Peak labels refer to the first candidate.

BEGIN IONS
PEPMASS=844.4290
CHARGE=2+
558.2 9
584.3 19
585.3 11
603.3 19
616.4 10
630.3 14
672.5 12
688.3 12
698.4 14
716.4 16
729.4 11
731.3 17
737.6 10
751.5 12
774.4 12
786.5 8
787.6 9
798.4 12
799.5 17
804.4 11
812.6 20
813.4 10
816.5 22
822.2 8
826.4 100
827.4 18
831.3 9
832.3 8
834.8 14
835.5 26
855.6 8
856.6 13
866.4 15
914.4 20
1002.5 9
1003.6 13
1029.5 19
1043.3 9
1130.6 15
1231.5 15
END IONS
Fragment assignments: 558.2 is b5, 616.4 is y10(2+), 737.6 is y12(2+), 751.5 is y6, 804.4 is b7-18, 822.2 is b7, 835.5 is p-18(2+), 866.4 is y7, 1029.5 is y8, 1130.6 is y9, 1231.5 is y10
Likeliest peptide: TLELTTYDGTLFWK
Match probability: 99%
Mods: none; Chemical formula: C80H118N16O24; Monoisotopic mass: 1686.8505 Da; Error: -4.2 ppm; Intensity explained: 24%; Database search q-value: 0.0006

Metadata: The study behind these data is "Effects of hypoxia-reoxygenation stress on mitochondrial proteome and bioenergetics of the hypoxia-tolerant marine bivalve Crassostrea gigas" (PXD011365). Organism: Magallana gigas. Experimental condition: material: gill mitochondria; extract: phosphoprotein-enriched mitochondrial proteins. Digested with trypsin. Fragments were measured at unit resolution, so match them within 0.5 m/z.